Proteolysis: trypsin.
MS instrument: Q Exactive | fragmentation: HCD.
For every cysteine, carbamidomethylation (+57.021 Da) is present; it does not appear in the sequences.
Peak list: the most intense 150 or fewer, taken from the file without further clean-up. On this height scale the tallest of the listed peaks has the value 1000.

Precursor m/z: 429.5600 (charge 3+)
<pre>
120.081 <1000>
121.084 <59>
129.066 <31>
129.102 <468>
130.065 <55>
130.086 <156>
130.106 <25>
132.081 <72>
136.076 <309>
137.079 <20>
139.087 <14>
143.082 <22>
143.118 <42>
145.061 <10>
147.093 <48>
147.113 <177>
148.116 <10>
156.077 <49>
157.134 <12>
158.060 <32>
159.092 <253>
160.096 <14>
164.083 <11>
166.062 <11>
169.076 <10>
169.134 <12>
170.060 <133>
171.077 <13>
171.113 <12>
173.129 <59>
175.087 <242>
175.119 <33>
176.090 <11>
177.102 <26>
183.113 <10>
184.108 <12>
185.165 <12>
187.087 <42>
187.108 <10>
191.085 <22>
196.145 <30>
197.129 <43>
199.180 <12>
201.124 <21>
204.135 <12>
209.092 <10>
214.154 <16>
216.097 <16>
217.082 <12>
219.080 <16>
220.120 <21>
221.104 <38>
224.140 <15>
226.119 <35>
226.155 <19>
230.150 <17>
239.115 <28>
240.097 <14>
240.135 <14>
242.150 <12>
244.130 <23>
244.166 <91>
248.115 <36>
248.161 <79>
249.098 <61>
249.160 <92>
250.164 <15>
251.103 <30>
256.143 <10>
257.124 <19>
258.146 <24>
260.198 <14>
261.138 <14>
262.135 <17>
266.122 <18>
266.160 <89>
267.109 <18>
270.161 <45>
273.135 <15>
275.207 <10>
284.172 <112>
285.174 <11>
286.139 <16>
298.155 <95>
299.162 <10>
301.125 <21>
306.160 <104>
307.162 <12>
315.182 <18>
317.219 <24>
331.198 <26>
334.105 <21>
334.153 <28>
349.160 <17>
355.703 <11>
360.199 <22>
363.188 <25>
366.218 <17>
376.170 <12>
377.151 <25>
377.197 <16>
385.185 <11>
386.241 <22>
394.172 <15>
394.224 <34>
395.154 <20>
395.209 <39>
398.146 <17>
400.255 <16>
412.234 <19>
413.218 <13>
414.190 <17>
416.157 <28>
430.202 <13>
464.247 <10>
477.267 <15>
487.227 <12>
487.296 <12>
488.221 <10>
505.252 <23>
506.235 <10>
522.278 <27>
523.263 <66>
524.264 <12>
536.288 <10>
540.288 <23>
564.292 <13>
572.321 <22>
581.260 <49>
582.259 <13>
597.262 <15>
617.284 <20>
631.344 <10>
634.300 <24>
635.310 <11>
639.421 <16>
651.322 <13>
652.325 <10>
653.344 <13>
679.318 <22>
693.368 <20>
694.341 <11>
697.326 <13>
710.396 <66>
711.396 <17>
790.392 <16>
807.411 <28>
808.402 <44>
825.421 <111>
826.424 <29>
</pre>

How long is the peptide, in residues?
A total of 10 residues.

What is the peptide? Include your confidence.
FWKDGLQQHK (confidence 99%)

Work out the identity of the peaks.
147.113 -> y1, 284.172 -> y2, 412.234 -> y3, 540.288 -> y4, 710.396 -> y6, 355.703 -> y6^2+, 825.421 -> y7, 413.218 -> y7^2+, 477.267 -> y8^2+, 334.153 -> b2, 634.300 -> b5, 129.102 -> y1-18, 130.086 -> y1-17, 266.160 -> y2-18, 395.209 -> y3-17, 522.278 -> y4-18, 523.263 -> y4-17, 262.135 -> y4-17^2+, 693.368 -> y6-17, 807.411 -> y7-18, 808.402 -> y7-17, 306.160 -> a2, 143.118 -> int. GL-28, 171.113 -> int. GL, 214.154 -> int. LQ-28, 242.150 -> int. LQ, 244.130 -> int. KD, 257.124 -> int. QQ, 286.139 -> int. DGL, 315.182 -> int. WK, 120.081 -> imm F, 159.092 -> imm W, 121.084 -> imm F isotope, 130.106 -> y1-18 isotope, 148.116 -> y1 isotope, 160.096 -> imm W isotope, 285.174 -> y2 isotope, 307.162 -> a2 isotope, 524.264 -> y4-17 isotope, 711.396 -> y6 isotope, 826.424 -> y7 isotope

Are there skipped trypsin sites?
1 skipped, after K3.

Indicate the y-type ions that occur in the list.
y1, y2, y3, y4, y6, y7 and y8.

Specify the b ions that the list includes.
b2 and b5.